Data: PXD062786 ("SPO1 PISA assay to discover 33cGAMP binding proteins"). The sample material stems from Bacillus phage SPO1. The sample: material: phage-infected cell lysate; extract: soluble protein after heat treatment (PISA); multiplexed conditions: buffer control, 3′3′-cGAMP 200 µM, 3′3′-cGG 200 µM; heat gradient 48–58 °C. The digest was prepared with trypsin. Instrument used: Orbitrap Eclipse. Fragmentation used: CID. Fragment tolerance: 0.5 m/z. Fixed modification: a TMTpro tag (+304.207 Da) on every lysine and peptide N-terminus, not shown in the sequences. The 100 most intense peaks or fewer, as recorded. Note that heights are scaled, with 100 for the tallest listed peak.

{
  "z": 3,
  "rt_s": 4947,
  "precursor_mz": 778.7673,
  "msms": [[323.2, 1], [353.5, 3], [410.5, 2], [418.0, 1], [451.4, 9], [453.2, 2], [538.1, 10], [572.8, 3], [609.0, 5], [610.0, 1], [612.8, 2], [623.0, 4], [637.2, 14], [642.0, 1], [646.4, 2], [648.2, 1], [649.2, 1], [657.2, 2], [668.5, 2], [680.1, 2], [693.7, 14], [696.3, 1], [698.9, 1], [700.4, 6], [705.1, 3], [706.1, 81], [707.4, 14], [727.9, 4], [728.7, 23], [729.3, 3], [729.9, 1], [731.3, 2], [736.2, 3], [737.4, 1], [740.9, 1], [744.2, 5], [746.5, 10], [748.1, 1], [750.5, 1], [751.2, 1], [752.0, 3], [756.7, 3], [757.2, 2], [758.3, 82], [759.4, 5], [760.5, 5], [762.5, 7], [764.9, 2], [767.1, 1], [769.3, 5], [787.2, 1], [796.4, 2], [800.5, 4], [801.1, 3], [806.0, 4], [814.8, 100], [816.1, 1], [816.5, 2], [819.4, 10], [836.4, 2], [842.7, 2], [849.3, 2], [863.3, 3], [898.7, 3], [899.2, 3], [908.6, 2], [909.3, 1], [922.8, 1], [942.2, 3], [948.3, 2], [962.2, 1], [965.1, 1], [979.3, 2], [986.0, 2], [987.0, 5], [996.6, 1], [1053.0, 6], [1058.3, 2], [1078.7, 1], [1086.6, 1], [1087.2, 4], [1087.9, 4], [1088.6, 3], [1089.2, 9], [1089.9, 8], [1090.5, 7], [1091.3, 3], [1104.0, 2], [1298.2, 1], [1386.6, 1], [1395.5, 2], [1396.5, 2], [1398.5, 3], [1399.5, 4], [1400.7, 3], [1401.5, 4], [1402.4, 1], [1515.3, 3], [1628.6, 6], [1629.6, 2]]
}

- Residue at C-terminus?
  K, that is, lysine.

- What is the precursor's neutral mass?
  It comes to 2333.280 Da, via (m/z − 1.00728) × 3.

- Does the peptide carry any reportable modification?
  No reportable modification.

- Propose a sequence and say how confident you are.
  GRNPQTGEEIEIPASK (prob. 99%)

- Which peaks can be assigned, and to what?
  353.5: y4++, 451.4: y1+, 538.1: y2+, 572.8: b8++, 637.2: b9++, 693.7: b10++, 706.1: y4+, 729.3: b4+, 758.3: b11++, 814.8: b12++, 819.4: y5+, 863.3: b13++, 898.7: b14++, 942.2: b15++, 948.3: y6+, 987.0: y15++, 1628.6: b12+, 1629.6: b12+ M+1

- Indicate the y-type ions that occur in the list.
  y1, y2, y4, y5, y6 and y15.

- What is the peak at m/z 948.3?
  At m/z 948.3 the ion is y6+, which denotes the last 6 residues (EIPASK), charge 1+.

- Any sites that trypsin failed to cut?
  Yes, 1: after R2.

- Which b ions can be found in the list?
  b4, b8, b9, b10, b11, b12, b13, b14 and b15.